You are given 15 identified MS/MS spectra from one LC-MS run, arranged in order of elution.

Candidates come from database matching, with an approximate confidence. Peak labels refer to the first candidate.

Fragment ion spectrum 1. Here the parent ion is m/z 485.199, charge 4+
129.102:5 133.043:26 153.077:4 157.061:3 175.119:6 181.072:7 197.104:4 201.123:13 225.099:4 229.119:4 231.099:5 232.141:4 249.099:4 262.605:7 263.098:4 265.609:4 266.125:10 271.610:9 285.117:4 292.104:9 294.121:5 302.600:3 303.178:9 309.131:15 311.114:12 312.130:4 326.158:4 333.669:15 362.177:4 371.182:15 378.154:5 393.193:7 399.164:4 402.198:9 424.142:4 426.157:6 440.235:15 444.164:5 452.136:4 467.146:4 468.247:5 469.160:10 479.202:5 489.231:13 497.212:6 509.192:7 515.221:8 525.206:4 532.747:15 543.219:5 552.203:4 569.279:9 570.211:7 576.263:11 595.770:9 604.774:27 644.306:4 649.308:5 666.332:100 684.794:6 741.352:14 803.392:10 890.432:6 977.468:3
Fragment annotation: [(666.332, "y6"), (604.774, "y12++"), (133.043, "C(cam) immonium"), (333.669, "y6++"), (440.235, "y4"), (532.747, "y10++"), (309.131, "b2"), (489.231, "y9++"), (576.263, "y11++"), (469.160, "b3"), (803.392, "y7"), (266.125, "HAG internal"), (595.770, "y12-H2O++"), (292.104, "b2-NH3"), (402.198, "y7++"), (569.279, "y5"), (303.178, "y3"), (181.072, "b1"), (393.193, "y7-H2O++"), (570.211, "b4"), (684.794, "y13++"), (175.119, "y1"), (294.121, "SSH-H2O internal"), (649.308, "y6-NH3"), (399.164, "SSSH internal"), (197.104, "SH-CO internal"), (452.136, "b3-NH3"), (552.203, "b4-H2O"), (153.077, "a1"), (312.130, "SSH internal"), (225.099, "SH internal"), (232.141, "y2")]
Suggested sequence: (+43.01)-HQC(+57.02)TC(+57.02)GSSSSHPEHAGR
Probability: 0.99
Other possibilities: none close

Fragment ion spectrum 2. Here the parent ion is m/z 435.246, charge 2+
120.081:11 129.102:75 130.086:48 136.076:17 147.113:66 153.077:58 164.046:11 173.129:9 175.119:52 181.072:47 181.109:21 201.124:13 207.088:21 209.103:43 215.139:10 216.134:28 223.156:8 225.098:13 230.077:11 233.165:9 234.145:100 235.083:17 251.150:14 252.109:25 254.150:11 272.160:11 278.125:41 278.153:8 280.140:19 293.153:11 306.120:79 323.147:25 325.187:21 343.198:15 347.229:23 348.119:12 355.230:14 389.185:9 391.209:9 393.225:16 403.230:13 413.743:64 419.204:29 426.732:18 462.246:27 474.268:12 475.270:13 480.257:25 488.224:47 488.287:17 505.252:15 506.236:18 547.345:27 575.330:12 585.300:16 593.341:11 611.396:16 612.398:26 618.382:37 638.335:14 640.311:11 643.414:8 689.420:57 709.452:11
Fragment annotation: [(234.145, "y2"), (129.102, "y1-H2O"), (147.113, "y1"), (153.077, "a1"), (689.420, "y7"), (130.086, "y1-NH3"), (181.072, "b1"), (618.382, "y6"), (216.134, "y2-H2O"), (547.345, "y5"), (323.147, "b3"), (252.109, "b2"), (347.229, "y3"), (426.732, "precursor-NH3++"), (505.252, "b5-H2O"), (343.198, "AALS internal"), (254.150, "ALS-H2O internal"), (272.160, "ALS internal")]
Suggested sequence: (+43.01)-HAALSLSK
Probability: 0.99
Other possibilities: none close

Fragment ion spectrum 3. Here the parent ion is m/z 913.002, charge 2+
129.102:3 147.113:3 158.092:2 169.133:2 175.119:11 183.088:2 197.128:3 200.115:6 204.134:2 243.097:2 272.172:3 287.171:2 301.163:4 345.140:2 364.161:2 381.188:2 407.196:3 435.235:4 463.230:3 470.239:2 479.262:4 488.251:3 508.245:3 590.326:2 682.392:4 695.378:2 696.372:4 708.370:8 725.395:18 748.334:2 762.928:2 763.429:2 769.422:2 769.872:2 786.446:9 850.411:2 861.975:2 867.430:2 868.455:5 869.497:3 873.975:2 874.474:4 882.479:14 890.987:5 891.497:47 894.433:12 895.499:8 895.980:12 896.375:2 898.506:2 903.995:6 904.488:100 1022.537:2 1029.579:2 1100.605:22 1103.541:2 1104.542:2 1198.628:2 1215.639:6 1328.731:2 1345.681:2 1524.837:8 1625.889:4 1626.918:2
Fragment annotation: [(904.488, "precursor-NH3++"), (1100.605, "y10"), (725.395, "b6"), (894.433, "b8-NH3"), (175.119, "y1"), (786.446, "y7"), (708.370, "b6-NH3"), (1524.837, "y14"), (903.995, "precursor-H2O++"), (200.115, "b1"), (1215.639, "y11"), (301.163, "b2"), (696.372, "b13-H2O++"), (1625.889, "y15"), (197.128, "PV internal"), (1328.731, "y12"), (1022.537, "b9-NH3"), (381.188, "b3-NH3"), (763.429, "y14++ isotope"), (769.422, "y7-NH3"), (1029.579, "y9"), (762.928, "y14++"), (169.133, "PV-CO internal"), (590.326, "y5"), (158.092, "y1-NH3")]
Suggested sequence: (+43.01)-RTPVIDADKPVSSQLR
Probability: 0.99
Other possibilities: none close

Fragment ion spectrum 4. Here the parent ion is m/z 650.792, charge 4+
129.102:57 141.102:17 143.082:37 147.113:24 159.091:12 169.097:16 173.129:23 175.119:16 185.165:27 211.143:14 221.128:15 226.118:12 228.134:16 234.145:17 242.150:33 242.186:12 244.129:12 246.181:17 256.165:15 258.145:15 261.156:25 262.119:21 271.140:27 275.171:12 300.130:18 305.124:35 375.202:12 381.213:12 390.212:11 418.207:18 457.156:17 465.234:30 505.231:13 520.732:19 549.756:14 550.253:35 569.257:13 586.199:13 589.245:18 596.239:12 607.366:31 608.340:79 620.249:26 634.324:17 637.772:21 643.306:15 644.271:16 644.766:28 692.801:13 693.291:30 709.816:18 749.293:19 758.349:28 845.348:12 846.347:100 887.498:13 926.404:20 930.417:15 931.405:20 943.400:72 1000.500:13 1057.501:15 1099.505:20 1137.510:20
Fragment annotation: [(846.347, "y7"), (943.400, "y8"), (129.102, "y1-H2O"), (143.082, "b1"), (620.249, "y5"), (261.156, "y2"), (147.113, "y1"), (1137.510, "y10"), (520.732, "y9++"), (749.293, "y6"), (457.156, "PEDD internal"), (256.165, "b2"), (569.257, "y10++"), (586.199, "PEDDE internal"), (505.231, "y4"), (159.091, "W immonium"), (244.129, "y2-NH3")]
Suggested sequence: (+43.01)-VIQWC(+57.02)THHKDDPPPPEDDENK
Probability: 0.99
Other possibilities: none close

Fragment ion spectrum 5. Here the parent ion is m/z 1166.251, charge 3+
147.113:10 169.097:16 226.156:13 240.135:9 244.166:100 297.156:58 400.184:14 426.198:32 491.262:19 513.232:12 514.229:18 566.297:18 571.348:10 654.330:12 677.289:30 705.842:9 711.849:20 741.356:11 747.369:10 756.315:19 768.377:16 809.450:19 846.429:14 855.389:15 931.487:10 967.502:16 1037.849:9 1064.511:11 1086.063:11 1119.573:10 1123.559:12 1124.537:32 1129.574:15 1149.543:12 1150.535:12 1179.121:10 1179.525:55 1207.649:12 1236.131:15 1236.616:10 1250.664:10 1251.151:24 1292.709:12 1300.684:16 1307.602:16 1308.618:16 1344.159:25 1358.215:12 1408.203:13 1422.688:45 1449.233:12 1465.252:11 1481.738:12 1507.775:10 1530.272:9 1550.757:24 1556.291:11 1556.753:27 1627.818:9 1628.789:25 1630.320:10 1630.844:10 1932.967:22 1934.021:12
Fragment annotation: [(244.166, "y2"), (297.156, "PAQ internal"), (1422.688, "y13"), (426.198, "PAQE internal"), (1550.757, "y15"), (711.849, "y13++"), (809.450, "y7"), (1308.618, "y12-NH3"), (226.156, "y2-H2O"), (513.232, "PAQES internal"), (1465.252, "y29++"), (741.356, "b14++"), (1250.664, "y25++"), (747.369, "y14++"), (571.348, "y5"), (147.113, "y1"), (240.135, "b2")]
Suggested sequence: (+43.01)-VPAQESQDVSGSRPAAPLIGAPANSEDTHLVDPK
Probability: 0.90
Other possibilities: none close

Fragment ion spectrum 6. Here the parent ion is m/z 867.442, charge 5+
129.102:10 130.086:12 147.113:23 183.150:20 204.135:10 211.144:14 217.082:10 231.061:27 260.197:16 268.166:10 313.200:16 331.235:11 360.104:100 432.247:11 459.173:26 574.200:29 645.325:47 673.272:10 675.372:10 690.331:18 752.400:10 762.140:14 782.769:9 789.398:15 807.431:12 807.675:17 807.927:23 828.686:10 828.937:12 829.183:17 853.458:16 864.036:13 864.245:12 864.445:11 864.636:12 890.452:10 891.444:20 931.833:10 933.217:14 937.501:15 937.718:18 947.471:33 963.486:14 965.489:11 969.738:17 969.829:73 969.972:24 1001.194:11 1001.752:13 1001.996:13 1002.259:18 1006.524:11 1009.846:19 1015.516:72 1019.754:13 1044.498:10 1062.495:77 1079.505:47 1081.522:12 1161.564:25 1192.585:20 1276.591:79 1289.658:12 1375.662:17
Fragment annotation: [(1062.495, "y10-NH3"), (969.829, "b24+++"), (1015.516, "b25+++"), (645.325, "y12++"), (1079.505, "y10"), (147.113, "y1"), (891.444, "y8"), (1192.585, "y11"), (260.197, "y2"), (313.200, "b2"), (853.458, "b21+++"), (864.036, "precursor-NH3^5"), (130.086, "y1-NH3"), (1289.658, "y12"), (807.431, "b6"), (331.235, "y3"), (129.102, "a1"), (675.372, "y6"), (268.166, "PLG internal"), (782.769, "b19+++")]
Suggested sequence: (+43.01)-LRPHYPLMPTRPVPSYIQRPDYADHPLGMSESEQALK
Probability: 0.90
Other possibilities: none close

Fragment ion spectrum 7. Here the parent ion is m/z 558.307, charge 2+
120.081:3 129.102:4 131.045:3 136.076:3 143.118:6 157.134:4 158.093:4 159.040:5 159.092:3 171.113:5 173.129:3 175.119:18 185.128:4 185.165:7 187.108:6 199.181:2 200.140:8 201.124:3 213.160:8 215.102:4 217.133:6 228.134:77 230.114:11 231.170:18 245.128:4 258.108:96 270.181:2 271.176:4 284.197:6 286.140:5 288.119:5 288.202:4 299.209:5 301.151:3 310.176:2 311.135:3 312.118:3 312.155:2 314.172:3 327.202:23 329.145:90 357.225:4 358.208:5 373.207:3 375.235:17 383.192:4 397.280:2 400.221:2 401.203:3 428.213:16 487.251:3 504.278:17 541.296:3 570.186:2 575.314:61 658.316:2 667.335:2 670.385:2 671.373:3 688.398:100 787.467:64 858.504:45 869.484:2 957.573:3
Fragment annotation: [(688.398, "y6"), (258.108, "b2"), (329.145, "b3"), (787.467, "y7"), (575.314, "y5"), (858.504, "y8"), (175.119, "y1"), (375.235, "y3"), (504.278, "y4"), (428.213, "b4"), (230.114, "a2"), (213.160, "VI internal"), (185.165, "VI-CO internal"), (143.118, "VA-CO internal"), (284.197, "AVI internal"), (358.208, "y3-NH3"), (159.040, "b1"), (171.113, "VA internal"), (288.119, "AES internal"), (271.176, "y2-NH3"), (185.128, "IA internal"), (288.202, "y2"), (357.225, "y3-H2O"), (157.134, "IA-CO internal"), (158.093, "y1-NH3"), (201.124, "SI internal"), (131.045, "a1"), (173.129, "SI-CO internal"), (671.373, "y6-NH3"), (401.203, "IAES internal"), (487.251, "y4-NH3"), (314.172, "IAE internal"), (541.296, "b5"), (957.573, "y9"), (311.135, "b3-H2O"), (301.151, "a3"), (670.385, "y6-H2O"), (270.181, "VAV internal"), (400.221, "a4")]
Suggested sequence: (+43.01)-DVAVIAESIR
Probability: 0.99
Other possibilities: none close

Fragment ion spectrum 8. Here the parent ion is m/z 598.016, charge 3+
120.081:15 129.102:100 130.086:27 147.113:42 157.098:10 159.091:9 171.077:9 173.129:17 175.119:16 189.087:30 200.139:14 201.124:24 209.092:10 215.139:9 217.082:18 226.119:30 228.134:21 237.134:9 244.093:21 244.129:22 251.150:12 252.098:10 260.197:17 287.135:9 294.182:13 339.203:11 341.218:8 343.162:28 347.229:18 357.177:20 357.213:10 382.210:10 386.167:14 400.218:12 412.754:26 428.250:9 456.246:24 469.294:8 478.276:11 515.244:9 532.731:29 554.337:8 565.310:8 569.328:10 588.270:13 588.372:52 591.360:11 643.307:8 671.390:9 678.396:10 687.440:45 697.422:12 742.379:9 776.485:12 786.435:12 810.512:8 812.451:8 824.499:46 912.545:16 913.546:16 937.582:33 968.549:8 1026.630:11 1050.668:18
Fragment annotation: [(129.102, "y1-H2O"), (588.372, "y6"), (824.499, "y8"), (687.440, "y7"), (147.113, "y1"), (937.582, "y9"), (343.162, "DQV internal"), (130.086, "y1-NH3"), (412.754, "y8++"), (456.246, "LDQV internal"), (228.134, "VGA internal"), (357.177, "LDQ internal"), (1050.668, "y10"), (347.229, "y3"), (260.197, "y2"), (400.218, "b3"), (357.213, "KLD internal"), (382.210, "b3-H2O"), (515.244, "b4"), (287.135, "b2"), (742.379, "b6"), (469.294, "y9++"), (643.307, "b5"), (341.218, "QVI internal"), (968.549, "b8")]
Suggested sequence: (+43.01)-DKLDQVIIHVGALSLK
Probability: 0.99
Other possibilities: none close

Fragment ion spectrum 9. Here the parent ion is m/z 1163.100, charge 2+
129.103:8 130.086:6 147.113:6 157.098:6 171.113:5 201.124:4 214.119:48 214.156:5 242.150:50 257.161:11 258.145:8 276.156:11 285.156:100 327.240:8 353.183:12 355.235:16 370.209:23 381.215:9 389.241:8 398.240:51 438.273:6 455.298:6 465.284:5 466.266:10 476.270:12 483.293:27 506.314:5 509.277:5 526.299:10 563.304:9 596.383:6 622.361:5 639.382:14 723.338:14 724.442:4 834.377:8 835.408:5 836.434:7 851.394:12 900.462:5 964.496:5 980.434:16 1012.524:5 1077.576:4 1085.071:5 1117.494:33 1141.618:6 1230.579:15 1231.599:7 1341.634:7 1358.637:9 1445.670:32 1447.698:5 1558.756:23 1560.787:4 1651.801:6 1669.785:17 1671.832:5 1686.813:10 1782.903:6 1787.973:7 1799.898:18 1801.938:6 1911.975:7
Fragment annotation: [(285.156, "b3"), (398.240, "b4"), (242.150, "LQ internal"), (214.119, "b2"), (1117.494, "y9"), (1445.670, "y12"), (483.293, "LQLQ internal"), (1558.756, "y13"), (370.209, "QLQ internal"), (1799.898, "y15"), (1669.785, "y14-NH3"), (355.235, "LQL internal"), (980.434, "y8"), (1230.579, "y10"), (639.382, "b6"), (723.338, "y6"), (851.394, "y7"), (476.270, "y4"), (276.156, "y2"), (257.161, "a3"), (1686.813, "y14"), (526.299, "b5"), (1358.637, "y11"), (563.304, "y5"), (258.145, "y2-H2O"), (129.103, "a1"), (389.241, "y3"), (147.113, "y1"), (157.098, "b1"), (130.086, "y1-NH3"), (214.156, "LQ-CO internal"), (622.361, "b6-NH3"), (509.277, "b5-NH3"), (201.124, "LS internal")]
Suggested sequence: (+43.01)-IGALQLQLSQLHEQC(+57.02)SSLEK
Probability: 0.99
Other possibilities: none close

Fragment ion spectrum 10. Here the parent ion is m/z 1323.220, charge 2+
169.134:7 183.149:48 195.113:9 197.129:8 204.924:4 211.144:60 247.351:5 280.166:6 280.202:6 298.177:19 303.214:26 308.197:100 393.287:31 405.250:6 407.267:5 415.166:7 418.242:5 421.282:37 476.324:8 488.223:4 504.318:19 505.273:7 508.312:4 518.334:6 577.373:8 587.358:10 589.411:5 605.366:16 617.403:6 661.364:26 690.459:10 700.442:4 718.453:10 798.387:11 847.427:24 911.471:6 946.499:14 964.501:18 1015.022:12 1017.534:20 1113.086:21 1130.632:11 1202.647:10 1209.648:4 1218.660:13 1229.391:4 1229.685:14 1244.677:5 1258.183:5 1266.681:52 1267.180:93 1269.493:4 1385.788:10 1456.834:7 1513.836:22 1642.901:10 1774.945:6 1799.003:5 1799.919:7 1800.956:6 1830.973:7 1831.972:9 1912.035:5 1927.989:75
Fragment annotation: [(308.197, "b3"), (1267.180, "y26++ isotope"), (1927.989, "y20"), (211.144, "b2"), (1266.681, "y26++"), (183.149, "a2"), (421.282, "b4"), (393.287, "a4"), (661.364, "y6"), (303.214, "y2"), (847.427, "y8"), (1513.836, "y16"), (1113.086, "y23++"), (1017.534, "y10"), (504.318, "PPLPV internal"), (298.177, "PVT internal"), (964.501, "y20++"), (605.366, "PPLPVT internal"), (1229.685, "y12"), (946.499, "y9"), (1015.022, "y21++"), (718.453, "b7"), (690.459, "a7"), (1385.788, "y14"), (195.113, "PP internal"), (197.129, "PV internal"), (415.166, "PGME internal"), (505.273, "y4"), (169.134, "PV-CO internal"), (280.202, "a3"), (518.334, "b5"), (617.403, "b6"), (280.166, "PVT-H2O internal"), (405.250, "PPLP internal"), (589.411, "a6"), (418.242, "y3"), (407.267, "PLPV internal"), (1799.003, "b19"), (1209.648, "y25-NH3++"), (700.442, "b7-H2O"), (508.312, "PLPVT internal")]
Suggested sequence: LPPLPVTPGMEGAGVVIAVGEGVSDRK
Probability: 0.99
Other possibilities: none close

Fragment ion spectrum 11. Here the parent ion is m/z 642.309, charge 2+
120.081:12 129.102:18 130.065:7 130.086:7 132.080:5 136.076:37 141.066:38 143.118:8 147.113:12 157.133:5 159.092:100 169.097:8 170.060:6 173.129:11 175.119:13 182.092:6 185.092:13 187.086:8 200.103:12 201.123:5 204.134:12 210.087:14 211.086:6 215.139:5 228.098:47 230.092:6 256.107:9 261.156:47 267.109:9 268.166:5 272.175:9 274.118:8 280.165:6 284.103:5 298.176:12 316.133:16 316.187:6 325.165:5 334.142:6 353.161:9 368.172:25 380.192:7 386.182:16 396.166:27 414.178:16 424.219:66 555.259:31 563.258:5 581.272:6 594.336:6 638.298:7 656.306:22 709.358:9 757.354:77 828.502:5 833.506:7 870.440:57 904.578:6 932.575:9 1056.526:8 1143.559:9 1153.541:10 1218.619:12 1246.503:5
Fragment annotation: [(159.092, "W immonium"), (757.354, "y7"), (424.219, "y4"), (870.440, "y8"), (228.098, "b2"), (261.156, "y3"), (141.066, "b1"), (136.076, "Y immonium"), (555.259, "y5"), (396.166, "b3-H2O"), (656.306, "y6"), (129.102, "y1-H2O"), (414.178, "b3"), (386.182, "a3"), (316.133, "TTM-H2O internal"), (210.087, "b2-H2O"), (147.113, "y1"), (298.176, "ITT-H2O internal"), (200.103, "a2"), (204.134, "y2"), (256.107, "SW-H2O internal"), (1143.559, "y10"), (1056.526, "y9"), (274.118, "SW internal"), (638.298, "y6-H2O"), (130.086, "y1-NH3"), (334.142, "TTM internal"), (316.187, "ITT internal"), (215.139, "IT internal")]
Suggested sequence: (+43.01)-PSWITTMYGGK
Probability: 0.99
Other possibilities: none close

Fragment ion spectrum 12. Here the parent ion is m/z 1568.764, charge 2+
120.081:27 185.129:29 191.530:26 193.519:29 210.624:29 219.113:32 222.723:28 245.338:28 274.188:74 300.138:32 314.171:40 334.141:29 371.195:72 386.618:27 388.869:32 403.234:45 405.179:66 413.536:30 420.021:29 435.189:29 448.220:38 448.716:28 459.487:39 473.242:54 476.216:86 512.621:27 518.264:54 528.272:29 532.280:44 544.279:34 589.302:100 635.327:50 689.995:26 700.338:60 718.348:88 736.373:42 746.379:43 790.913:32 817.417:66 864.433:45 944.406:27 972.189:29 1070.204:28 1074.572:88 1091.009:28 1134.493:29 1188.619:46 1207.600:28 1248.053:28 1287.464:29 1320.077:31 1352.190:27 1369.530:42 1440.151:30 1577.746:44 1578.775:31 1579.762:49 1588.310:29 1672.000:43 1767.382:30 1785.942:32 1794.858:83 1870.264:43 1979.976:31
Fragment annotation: [(589.302, "b6"), (1074.572, "y9"), (718.348, "b7"), (476.216, "b5"), (274.188, "y2"), (371.195, "ADAL internal"), (817.417, "b8"), (405.179, "b4"), (700.338, "b7-H2O"), (635.327, "y5"), (1188.619, "y10"), (403.234, "y3"), (864.433, "y7"), (1577.746, "y14"), (736.373, "y6"), (314.171, "ALE internal"), (448.220, "a5"), (219.113, "b2"), (300.138, "PMA internal"), (334.141, "FAD internal"), (120.081, "F immonium")]
Suggested sequence: AFADALEVIPMALSENSGMNPIQTMTEVR isolated at M+1
Probability: 0.90
Other possibilities: none close

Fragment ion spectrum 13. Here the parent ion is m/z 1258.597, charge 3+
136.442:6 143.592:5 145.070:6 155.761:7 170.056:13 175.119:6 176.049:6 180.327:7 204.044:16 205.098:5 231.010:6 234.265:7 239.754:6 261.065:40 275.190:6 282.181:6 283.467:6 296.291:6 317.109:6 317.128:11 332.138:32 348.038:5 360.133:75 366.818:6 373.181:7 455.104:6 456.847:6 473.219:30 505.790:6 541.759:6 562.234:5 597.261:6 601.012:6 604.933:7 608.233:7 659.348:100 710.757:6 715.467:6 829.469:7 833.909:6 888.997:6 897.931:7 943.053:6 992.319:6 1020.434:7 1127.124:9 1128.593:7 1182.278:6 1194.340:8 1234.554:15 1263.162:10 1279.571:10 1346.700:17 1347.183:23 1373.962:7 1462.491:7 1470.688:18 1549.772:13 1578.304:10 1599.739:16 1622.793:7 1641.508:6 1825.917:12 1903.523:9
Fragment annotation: [(659.348, "y7"), (360.133, "b3"), (261.065, "b2"), (332.138, "a3"), (473.219, "b4"), (1470.688, "y14"), (1346.700, "y26++"), (204.044, "b1"), (1234.554, "y12"), (176.049, "a1"), (175.119, "y1"), (282.181, "PAL internal"), (205.098, "FG internal")]
Suggested sequence: (+43.01)-C(+57.02)GVLFGGC(+57.02)TSPALLSQGSILLEHVAEMEDPSTGAAR
Probability: 0.90
Other possibilities: none close

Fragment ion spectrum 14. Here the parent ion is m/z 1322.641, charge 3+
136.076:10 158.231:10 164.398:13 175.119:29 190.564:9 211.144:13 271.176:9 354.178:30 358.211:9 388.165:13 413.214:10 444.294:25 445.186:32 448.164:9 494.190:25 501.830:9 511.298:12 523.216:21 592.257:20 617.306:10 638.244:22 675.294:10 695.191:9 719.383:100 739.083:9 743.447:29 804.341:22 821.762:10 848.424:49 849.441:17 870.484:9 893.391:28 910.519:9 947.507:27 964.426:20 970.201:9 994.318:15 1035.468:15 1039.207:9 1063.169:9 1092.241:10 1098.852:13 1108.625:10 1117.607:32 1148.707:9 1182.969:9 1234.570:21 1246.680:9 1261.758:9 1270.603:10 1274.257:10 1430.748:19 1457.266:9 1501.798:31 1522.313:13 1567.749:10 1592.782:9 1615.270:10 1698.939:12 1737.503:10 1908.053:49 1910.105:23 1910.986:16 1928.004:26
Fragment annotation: [(719.383, "y6"), (848.424, "y7"), (1117.607, "y10"), (445.186, "b4"), (1501.798, "y14"), (175.119, "y1"), (893.391, "b8"), (947.507, "y8"), (1928.004, "y18"), (804.341, "b7-H2O"), (1234.570, "b12"), (592.257, "b5"), (964.426, "b9"), (1430.748, "y13"), (1035.468, "b10"), (388.165, "b3"), (675.294, "b6-H2O"), (136.076, "Y immonium")]
Suggested sequence: (+43.01)-ALC(+57.02)GFTEAAAQAAYLVGVSDPNSQAGQQGLVEPTQFAR
Probability: 0.90
Other possibilities: none close

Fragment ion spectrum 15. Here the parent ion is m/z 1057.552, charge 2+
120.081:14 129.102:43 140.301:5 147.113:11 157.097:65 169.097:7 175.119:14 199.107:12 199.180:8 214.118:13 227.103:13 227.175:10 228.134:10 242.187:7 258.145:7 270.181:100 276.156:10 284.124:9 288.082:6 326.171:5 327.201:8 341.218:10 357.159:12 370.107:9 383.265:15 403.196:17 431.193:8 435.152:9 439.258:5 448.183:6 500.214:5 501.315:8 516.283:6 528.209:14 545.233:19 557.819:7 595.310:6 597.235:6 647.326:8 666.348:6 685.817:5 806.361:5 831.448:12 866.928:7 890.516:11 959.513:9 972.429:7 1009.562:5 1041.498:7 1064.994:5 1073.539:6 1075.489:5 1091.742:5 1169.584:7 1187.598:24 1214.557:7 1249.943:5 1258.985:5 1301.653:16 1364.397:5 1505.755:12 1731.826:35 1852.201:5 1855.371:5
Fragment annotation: [(270.181, "b2"), (157.097, "b1"), (129.102, "a1"), (1731.826, "y15"), (1187.598, "y10"), (545.233, "PEGFN internal"), (1301.653, "y11"), (383.265, "b3"), (120.081, "F immonium"), (227.103, "PE internal"), (831.448, "y7"), (357.159, "PMQ internal"), (199.107, "PE-CO internal"), (147.113, "y1"), (276.156, "y2"), (227.175, "LL internal"), (284.124, "PEG internal"), (959.513, "y8"), (431.193, "PEGF internal"), (647.326, "y5"), (199.180, "LL-CO internal"), (242.187, "a2"), (1169.584, "y10-H2O"), (258.145, "y2-H2O"), (448.183, "EGFN internal")]
Suggested sequence: (+43.01)-ILLPEGFNPMQALEELEK
Probability: 0.99
Other possibilities: none close

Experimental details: Organism of origin: Homo sapiens. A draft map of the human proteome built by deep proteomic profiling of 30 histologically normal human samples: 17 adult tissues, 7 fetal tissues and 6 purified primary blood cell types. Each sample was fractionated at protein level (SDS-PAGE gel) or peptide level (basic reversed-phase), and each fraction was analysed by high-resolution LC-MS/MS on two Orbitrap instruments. Recorded for this sample: clinical group: histologically normal; time: adult; material: monocytes; extract: basic reversed-phase peptide fractionation; method: basic reversed-phase fractionation, LTQ Orbitrap Elite; fraction: 02. Digestion protease: trypsin. Fragmentation was done with HCD.